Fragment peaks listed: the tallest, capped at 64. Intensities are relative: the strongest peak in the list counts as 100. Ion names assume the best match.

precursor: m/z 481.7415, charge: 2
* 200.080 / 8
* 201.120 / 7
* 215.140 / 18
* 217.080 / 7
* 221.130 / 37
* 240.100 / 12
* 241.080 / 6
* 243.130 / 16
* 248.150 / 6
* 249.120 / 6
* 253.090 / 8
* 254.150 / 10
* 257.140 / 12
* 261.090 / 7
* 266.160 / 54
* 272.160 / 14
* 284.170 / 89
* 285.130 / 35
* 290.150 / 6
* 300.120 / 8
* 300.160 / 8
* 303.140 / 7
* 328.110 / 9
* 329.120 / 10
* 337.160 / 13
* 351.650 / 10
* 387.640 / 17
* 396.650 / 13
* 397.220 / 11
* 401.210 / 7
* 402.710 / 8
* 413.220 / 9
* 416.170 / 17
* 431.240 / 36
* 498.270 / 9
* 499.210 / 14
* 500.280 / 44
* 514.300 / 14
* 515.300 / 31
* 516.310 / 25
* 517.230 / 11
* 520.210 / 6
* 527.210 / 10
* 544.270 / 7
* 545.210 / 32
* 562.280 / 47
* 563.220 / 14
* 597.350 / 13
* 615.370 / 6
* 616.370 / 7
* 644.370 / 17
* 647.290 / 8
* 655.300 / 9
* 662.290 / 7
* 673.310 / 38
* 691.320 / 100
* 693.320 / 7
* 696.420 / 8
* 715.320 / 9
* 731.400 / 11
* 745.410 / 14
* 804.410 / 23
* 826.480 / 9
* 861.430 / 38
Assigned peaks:
284.17	y2
431.24	y3
562.28	y4
691.32	y5
804.41	y6
402.71	y6^2
861.43	y7
272.16	b3
401.21	b4
266.16	y2-H2O
544.27	y4-H2O
673.31	y5-H2O
337.16	y5-H2O^2
254.15	b3-H2O
Matches: {"TGIEMFHK": "99%"}
Modified residues: none
Elemental formula: C43H67N11O12S
Calculated mass: 961.4691 Da
Mass error: -0.7 ppm
Cleavages seen: 6 of 7
Protein match: Elongation factor Tu, mitochondrial (Tufm, P85834)
Taxon: Rattus norvegicus
Observed mass: 961.468 Da
Residues the ladder does not order: H7-K8

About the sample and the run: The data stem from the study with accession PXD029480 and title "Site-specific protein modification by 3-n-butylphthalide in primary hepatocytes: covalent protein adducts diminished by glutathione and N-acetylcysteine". The sample derives from Rattus norvegicus. The peptides result from digestion with trypsin. The experiment used Q Exactive HF-X as its mass spectrometer.